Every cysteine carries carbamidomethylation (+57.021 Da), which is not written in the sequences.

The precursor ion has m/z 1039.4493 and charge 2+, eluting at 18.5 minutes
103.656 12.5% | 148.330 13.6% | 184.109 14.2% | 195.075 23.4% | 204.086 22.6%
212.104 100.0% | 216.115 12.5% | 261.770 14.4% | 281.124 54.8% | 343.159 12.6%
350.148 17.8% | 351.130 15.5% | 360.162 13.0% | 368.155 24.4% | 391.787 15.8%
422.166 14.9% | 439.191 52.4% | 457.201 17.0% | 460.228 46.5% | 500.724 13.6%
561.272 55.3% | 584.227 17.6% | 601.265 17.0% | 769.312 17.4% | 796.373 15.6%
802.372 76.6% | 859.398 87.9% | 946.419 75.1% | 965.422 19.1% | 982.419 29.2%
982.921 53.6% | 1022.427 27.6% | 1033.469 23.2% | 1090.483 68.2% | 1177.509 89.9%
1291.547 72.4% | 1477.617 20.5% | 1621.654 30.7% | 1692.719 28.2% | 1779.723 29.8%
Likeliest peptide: NPSSAGSWNSGSSGPGSTGNRN (99%)
PTMs: none
Elemental formula: C81H124N30O35
Theoretical neutral mass: 2076.8845 Da
Precursor mass error: -0.2 ppm
Intensity explained: 83%
Cleavages seen: 15 of 21
From protein: Fibrinogen alpha chain (FGA, P02671)
Species: Homo sapiens
Residues whose order the peaks leave open: G6-S7, P15-S17, G19-N22
Ions assigned: 460.228 y4 | 561.272 y5 +T | 802.372 y8 +PGS | 859.398 y9 +G | 946.419 y10 +S | 1033.469 y11 +S | 1090.483 y12 +G | 1177.509 y13 +S | 1291.547 y14 +N | 1477.617 y15 +W | 1621.654 y17 +GS | 1692.719 y18 +A | 1779.723 y19 +S | 982.419 y21^2+ +PS | 212.104 b2 +NP | 457.201 b5 +SSA | 601.265 b7 +GS | 195.075 b2-NH3 | 281.124 b3-H2O | 368.155 b4-H2O | 439.191 b5-H2O | 584.227 b7-NH3 | 769.312 b8-H2O | 184.109 a2 | 343.159 PSSA internal | 982.921 y21^2+ isotope

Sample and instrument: Source organism: Homo sapiens. Sample conditions: material: ejaculated spermatozoa. The method of fragmentation was HCD.